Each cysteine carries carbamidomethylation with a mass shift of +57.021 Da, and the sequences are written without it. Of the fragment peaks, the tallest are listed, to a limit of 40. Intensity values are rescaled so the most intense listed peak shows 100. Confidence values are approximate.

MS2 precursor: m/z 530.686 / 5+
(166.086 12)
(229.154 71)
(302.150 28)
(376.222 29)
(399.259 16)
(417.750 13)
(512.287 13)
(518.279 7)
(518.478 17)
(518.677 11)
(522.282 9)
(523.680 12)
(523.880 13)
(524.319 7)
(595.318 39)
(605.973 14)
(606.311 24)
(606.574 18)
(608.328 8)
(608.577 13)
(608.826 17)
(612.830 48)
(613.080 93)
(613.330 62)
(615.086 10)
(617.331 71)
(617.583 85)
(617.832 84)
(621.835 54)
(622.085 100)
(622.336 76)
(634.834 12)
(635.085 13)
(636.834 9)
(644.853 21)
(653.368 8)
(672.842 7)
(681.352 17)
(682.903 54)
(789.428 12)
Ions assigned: {"y_1": 166.086, "y_11^2+": 617.331, "y_12^2+": 681.352, "y_16^3+": 605.973, "b_7^2+": 417.750, "b_10^2+": 595.318, "b_11^2+": 644.853, "y_11-H2O^2+": 608.328, "y_12-NH3^2+": 672.842, "b_9-NH3^2+": 522.282, "y_16^3+ isotope": 606.311, "y_11^2+ isotope": 617.832}
Possible sequences: {"IIRSINHPEEVQETVHKLASTTF": "60%", "none of these": "40%"}

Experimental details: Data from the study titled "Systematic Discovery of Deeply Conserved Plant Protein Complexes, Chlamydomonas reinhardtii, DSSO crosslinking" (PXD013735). The analysed material came from Chlamydomonas reinhardtii. The sample: run type: fraction series; strain: UTEX 90; material: whole-cell native extract; treatment: DSSO crosslinking (0.5 mM, 1 hour); extract: size exclusion chromatography fraction of native extract; fraction: SEC fraction 16. Digestion: chymotrypsin. The spectra come from Orbitrap Fusion Lumos, and fragmentation was by CID.